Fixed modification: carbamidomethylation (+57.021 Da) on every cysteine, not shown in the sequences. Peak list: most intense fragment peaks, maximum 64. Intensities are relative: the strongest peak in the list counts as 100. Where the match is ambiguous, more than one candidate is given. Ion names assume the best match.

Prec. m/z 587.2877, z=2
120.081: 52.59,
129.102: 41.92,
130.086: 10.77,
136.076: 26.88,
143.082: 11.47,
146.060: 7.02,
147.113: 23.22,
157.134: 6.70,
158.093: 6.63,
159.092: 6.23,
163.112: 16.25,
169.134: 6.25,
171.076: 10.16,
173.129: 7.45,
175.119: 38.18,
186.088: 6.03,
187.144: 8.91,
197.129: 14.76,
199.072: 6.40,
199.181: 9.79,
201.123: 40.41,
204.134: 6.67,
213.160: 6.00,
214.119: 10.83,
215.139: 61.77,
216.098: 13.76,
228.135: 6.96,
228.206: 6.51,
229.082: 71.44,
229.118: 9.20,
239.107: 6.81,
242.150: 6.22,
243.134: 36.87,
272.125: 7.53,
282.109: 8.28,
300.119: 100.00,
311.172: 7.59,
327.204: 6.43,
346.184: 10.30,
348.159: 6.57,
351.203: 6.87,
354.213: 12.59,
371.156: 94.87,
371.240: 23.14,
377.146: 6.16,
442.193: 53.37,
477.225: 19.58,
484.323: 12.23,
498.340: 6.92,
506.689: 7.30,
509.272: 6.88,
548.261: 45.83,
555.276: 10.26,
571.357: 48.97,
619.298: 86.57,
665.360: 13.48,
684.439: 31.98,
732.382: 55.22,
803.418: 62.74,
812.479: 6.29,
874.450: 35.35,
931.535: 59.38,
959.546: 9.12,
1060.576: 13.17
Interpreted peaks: 300.12: b3, 371.16: b4, 619.30: y6, 229.08: b2, 803.42: y8, 732.38: y7, 442.19: b5, 548.26: y5, 175.12: y1, 874.45: y9, 477.23: y4, 143.08: internal AA, 214.12: internal AAA, 346.18: y3, 555.28: b6, 282.11: b3-H2O, 272.13: a3, 158.09: y1-NH3, 327.20: internal AAAL
Interpretation: [Acetyl]-DAAAALAAMNGR [0.85] / another sequence or form [0.15]
Chemical formula: C47H80N16O17S; Calculated mass: 1172.5608 Da; Matched intensity: 50%; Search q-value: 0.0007; From protein: Nucleolysin TIAR (TIAL1, Q01085); Position in protein: 60-71; Precursor neutral mass: 1172.561 Da

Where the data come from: Biological source: Homo sapiens. The study asks how acute myeloid leukemia cells become resistant to venetoclax and gilteritinib, with RAS pathway stimulation as the suspected cause. Kinome profiling by multiplexed kinase inhibitor bead enrichment compared MOLM-14 cells with wild type or G12C-mutant NRAS, either treatment-naive or venetoclax resistant. The sample: strain: MOLM-14; material: cells; genotype: NRAS G12C; extract: multiplexed kinase inhibitor bead enrichment. Cleaved with trypsin. Instrument and fragmentation method: Q Exactive HF, HCD.